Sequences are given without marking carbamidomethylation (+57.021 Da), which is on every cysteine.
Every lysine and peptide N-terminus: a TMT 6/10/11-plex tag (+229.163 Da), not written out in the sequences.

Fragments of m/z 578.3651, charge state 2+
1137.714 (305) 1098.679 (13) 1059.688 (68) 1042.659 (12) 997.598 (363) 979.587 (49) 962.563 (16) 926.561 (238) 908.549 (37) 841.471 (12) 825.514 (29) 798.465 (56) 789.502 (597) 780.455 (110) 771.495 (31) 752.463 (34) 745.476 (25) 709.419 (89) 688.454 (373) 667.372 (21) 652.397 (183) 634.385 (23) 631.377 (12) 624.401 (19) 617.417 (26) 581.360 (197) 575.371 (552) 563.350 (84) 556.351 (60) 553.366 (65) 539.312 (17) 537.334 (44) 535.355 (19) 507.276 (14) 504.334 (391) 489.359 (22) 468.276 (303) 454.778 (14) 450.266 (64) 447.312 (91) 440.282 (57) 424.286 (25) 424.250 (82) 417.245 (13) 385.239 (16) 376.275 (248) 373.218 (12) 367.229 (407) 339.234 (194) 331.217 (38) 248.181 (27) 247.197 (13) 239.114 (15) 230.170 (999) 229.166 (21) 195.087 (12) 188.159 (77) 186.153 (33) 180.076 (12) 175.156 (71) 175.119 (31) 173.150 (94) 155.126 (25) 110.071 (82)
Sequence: HTIAGAK (99%)
Mods: only the fixed ones
Elemental formula: C46[13C]8H92N12[15N]2O13
Calculated mass: 1154.7177 Da
Error: -1.8 ppm
Explained intensity: 71%
Bonds covered: 6 of 6
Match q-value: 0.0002
Taxon: Staphylococcus aureus
Precursor neutral mass: 1154.716 Da
Peak assignments:
m/z 110.071: imm(H)
m/z 230.170: intact tag
m/z 339.234: a1
m/z 367.229: b1
m/z 376.275: y1
m/z 440.282: a2
m/z 447.312: y2
m/z 450.266: b2-H2O
m/z 468.276: b2
m/z 504.334: y3
m/z 553.366: a3
m/z 563.350: b3-H2O
m/z 575.371: y4
m/z 581.360: b3
m/z 624.401: a4
m/z 634.385: b4-H2O
m/z 652.397: b4
m/z 688.454: y5
m/z 709.419: b5
m/z 752.463: a6
m/z 771.495: y6-H2O
m/z 780.455: b6
m/z 789.502: y6

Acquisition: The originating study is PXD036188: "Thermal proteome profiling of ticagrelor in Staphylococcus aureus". Sample species: Staphylococcus aureus. The sample: tmt mix: ticagrelor doses and temperatures (2D thermal proteome profiling). The protease used was trypsin. Spectra were acquired on Q Exactive.